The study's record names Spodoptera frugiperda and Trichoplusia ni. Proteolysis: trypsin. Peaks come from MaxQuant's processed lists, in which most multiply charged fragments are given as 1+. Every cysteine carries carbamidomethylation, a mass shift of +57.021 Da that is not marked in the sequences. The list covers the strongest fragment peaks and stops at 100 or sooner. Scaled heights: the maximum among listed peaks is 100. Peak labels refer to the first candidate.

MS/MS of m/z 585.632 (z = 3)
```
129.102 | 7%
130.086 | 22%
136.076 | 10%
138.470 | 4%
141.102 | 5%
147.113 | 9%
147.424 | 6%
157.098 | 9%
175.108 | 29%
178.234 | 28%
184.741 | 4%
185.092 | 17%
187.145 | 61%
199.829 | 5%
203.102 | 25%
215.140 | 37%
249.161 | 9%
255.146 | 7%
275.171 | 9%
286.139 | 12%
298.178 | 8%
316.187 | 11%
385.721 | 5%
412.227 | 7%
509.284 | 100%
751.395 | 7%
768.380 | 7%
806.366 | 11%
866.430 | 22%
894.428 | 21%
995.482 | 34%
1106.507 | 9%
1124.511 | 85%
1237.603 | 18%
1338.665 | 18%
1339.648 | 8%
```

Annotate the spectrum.
147.11 y_1 +K, 275.17 y_3 +GA, 412.23 y_4 +H, 509.28 y_5 +P, 255.15 y_5²⁺, 751.40 y_7 +EL, 866.43 y_8 +D, 995.48 y_9 +E, 1124.51 y_10 +E, 1237.60 y_11 +I, 1338.67 y_12 +T, 203.10 b_2 +TT, 129.10 y_1-H2O, 130.09 y_1-NH3, 1106.51 y_10-H2O, 768.38 y_14-NH3²⁺, 185.09 b_2-H2O, 286.14 b_3-H2O, 175.11 a_2, 187.15 TL-CO internal, 215.14 TL internal, 298.18 TTL-H2O internal, 316.19 TTL internal

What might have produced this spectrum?
1. TTTLTIEEDELPHGAK (99%)

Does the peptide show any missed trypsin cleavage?
Zero missed sites.

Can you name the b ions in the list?
b2.